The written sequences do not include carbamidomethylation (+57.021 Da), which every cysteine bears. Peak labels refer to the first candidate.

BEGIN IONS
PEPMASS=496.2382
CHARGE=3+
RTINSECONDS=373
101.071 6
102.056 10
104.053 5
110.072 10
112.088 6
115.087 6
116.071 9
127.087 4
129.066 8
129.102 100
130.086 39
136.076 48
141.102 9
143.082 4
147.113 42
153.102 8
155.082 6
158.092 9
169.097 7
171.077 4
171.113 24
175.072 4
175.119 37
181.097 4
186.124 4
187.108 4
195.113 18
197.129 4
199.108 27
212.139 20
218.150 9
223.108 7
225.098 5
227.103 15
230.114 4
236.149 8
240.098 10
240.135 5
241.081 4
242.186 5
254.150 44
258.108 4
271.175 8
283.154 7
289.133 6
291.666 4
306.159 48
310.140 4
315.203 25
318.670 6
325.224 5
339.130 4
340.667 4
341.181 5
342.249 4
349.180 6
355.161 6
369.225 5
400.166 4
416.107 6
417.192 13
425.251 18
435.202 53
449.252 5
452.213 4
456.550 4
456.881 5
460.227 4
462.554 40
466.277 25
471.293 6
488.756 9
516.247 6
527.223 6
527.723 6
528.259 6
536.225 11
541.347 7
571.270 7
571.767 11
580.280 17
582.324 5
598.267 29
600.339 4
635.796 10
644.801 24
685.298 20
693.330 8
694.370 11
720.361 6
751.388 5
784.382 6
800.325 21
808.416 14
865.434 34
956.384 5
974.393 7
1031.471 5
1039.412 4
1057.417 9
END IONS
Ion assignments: {"147.113": "y1", "218.150": "y2", "315.203": "y3", "600.339": "y6", "516.247": "y9++", "580.280": "y10++", "644.801": "y11++", "693.330": "y12++", "462.554": "y12+++", "199.108": "b2", "536.225": "b9++", "129.102": "y1-H2O", "130.086": "y1-NH3", "582.324": "y6-H2O", "291.666": "y6-H2O++", "571.270": "y10-H2O++", "571.767": "y10-NH3++", "635.796": "y11-H2O++", "181.097": "b2-H2O", "310.140": "b3-H2O", "527.223": "b9-H2O++", "527.723": "b9-NH3++", "171.113": "a2", "355.161": "int(PEQ)", "101.071": "imm(Q)", "102.056": "imm(E)", "112.088": "imm(R-NH3)"}
Interpretation: TPEQCDRPSTPAK
Assignment confidence: 99%
Precursor mass error: +3.1 ppm; Matched intensity: 37%; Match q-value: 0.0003; Precursor neutral mass: 1485.693 Da; Specificity: one end was not made by the enzyme; Residues whose order the peaks leave open: C5-R7, P8-S9

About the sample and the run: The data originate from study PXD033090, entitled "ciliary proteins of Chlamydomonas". The sample originates from Chlamydomonas reinhardtii. Conditions of this sample: strain: 21gr (CC-1690, mt+); genotype: wild type; material: cilia. Digestion protease: trypsin. MS2 spectra: HCD, acquired on Q Exactive HF.